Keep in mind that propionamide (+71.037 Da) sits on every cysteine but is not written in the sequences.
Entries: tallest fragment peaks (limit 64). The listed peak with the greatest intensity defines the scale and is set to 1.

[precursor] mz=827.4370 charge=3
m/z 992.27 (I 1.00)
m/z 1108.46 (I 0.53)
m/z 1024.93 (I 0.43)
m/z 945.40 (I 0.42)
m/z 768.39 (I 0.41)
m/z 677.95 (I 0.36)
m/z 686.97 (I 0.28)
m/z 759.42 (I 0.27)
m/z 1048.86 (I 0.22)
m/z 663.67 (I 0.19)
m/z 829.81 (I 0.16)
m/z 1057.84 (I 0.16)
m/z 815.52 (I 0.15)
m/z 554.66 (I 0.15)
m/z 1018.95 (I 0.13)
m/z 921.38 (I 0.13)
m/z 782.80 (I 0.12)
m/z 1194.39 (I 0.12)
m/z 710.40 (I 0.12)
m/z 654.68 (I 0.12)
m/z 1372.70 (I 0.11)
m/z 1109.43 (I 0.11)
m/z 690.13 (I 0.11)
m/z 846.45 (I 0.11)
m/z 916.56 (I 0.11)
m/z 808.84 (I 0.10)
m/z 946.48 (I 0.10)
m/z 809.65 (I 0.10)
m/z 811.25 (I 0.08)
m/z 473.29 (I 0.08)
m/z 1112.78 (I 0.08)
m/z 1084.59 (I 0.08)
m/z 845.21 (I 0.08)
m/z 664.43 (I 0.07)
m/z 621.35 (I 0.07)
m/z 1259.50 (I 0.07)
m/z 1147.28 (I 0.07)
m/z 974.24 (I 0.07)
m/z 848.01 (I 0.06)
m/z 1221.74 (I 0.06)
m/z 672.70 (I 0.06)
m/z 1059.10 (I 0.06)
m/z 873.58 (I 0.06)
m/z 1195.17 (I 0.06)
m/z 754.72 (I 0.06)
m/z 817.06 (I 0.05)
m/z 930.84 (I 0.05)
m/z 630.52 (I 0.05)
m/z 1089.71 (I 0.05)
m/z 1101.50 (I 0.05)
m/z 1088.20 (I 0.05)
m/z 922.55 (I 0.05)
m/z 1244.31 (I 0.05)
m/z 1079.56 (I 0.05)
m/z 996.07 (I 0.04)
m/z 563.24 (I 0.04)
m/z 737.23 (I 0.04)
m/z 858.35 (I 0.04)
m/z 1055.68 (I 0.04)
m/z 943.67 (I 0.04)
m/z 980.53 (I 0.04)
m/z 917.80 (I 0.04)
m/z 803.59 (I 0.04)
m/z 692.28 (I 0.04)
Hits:
1. KLEGIDFLGQGTIYPDIVESGTK (0.99)
Modified residues: none | Formula: C112H178N26O37 | Calculated monoisotopic mass: 2479.2846 Da | Error: +1.8 ppm | Protein: GMP synthase (glutamine-hydrolyzing) (CPZ25_011430, A0A4V1GM36) | Species: Eubacterium maltosivorans | Order not fixed by the main ion series: K1-E3, G4-L8, G9-Q10, G11-T12, D16-I17, E19-K23
What each peak is: 945.40 y9; 473.29 y9^2; 1108.46 y10; 554.66 y10^2; 1221.74 y11; 690.13 y13^2; 782.80 y15^2; 1055.68 y20^2; 916.56 b8; 1101.50 b10; 1259.50 b12; 630.52 b12^2; 1372.70 b13; 686.97 b13^2; 768.39 b14^2; 817.06 b15^2; 930.84 b17^2; 980.53 b18^2; 1084.59 b10-NH3; 677.95 b13-H2O^2; 759.42 b14-H2O^2; 946.48 y9 isotope; 1109.43 y10 isotope

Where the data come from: The material is from Eubacterium maltosivorans. Conditions of this sample: material: cells; time: late exponential phase. The peptides result from digestion with trypsin. Measured on LTQ Orbitrap (CID). The fragment scans are low resolution (about ±0.5 m/z).